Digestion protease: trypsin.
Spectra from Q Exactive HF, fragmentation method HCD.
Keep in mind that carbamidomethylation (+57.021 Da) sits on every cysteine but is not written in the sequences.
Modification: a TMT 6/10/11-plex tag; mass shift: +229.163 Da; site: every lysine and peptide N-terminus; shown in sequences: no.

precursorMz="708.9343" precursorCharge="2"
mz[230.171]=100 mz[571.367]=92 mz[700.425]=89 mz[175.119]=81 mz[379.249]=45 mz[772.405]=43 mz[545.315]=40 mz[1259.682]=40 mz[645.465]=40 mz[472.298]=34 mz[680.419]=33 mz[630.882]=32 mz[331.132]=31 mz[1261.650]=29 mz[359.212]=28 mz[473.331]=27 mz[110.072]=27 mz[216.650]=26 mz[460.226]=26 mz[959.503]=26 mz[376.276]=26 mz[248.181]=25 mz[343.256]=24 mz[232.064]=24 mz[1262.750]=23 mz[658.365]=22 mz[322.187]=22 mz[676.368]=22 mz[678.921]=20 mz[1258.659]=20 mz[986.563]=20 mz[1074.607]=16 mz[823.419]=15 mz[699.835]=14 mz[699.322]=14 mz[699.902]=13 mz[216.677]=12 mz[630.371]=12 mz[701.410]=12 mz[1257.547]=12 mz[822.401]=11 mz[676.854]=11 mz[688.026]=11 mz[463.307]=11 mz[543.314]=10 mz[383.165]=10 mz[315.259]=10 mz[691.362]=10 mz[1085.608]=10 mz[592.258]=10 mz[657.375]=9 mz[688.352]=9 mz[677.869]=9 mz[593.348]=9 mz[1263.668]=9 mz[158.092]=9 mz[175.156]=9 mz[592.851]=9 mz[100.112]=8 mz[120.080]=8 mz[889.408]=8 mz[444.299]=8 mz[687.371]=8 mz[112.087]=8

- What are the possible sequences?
  LNAEDIKR
Conf.: 95%
Could also be: none close

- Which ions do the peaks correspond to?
  112.09 is imm R-NH3 | 158.09 is y1-NH3+ | 175.12 is y1+ | 230.17 is cleaved tag | 315.26 is a1+ | 343.26 is b1+ | 645.47 is y3+ | 657.38 is b4+ | 700.43 is prec-NH3++ | 772.41 is b5+ | 1074.61 is y7+